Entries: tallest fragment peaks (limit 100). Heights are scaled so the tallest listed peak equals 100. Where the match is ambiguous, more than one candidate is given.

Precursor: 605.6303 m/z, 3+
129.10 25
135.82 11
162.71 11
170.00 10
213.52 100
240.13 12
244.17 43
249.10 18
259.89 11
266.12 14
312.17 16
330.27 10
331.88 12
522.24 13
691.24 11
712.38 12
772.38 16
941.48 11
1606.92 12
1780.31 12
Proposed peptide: QHQQQQPPAAAEGEAPK 90%
PTMs: none
Elemental formula: C76H119N25O27
Precursor mass error: -0.9 ppm
Bond coverage: 4 of 16
Source protein: Protein BMH1 (BMH1, P29311)
Observed mass: 1813.869 Da
Specificity: one end was not made by the enzyme
Fragment ions: 244.17 -> y2, 772.38 -> y8, 266.12 -> b2, 522.24 -> b4, 129.10 -> y1-H2O, 249.10 -> b2-NH3, 240.13 -> PAA internal

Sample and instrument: The material is from Saccharomyces cerevisiae. Recorded for this sample: medium: YPD. Digestion was done with trypsin. Mass spectrometer: Q Exactive HF.